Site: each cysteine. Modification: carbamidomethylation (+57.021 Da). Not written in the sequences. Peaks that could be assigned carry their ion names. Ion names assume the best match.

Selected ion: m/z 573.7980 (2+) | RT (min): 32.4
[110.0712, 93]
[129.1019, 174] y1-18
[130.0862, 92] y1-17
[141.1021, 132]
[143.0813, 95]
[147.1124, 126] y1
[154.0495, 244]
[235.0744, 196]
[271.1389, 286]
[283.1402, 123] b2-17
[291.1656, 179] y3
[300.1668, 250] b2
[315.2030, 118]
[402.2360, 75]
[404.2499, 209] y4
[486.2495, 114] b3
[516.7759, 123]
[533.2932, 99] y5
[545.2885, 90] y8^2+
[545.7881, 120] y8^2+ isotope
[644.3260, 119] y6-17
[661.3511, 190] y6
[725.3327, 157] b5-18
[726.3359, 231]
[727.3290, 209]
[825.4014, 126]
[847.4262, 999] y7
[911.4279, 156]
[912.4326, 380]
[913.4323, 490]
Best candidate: GK(gg)WQELGSK (0.99)
PTMs: a diglycine remnant of ubiquitin on K2
Calculated monoisotopic mass: 1145.5829 Da
Bonds covered: 7 of 8
Source protein: Myosin-binding protein C, fast-type (Mybpc2, Q5XKE0)
Measured neutral mass: 1145.581 Da

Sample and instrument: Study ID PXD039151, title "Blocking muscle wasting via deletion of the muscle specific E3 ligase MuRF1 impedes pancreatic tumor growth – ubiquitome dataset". organism=Mus musculus. Experimental condition: material: tibialis anterior muscle (pooled); extract: diGly (K-ε-GG) ubiquitin remnant peptide enrichment. Enzyme: trypsin. These are HCD spectra acquired on Orbitrap Fusion Lumos.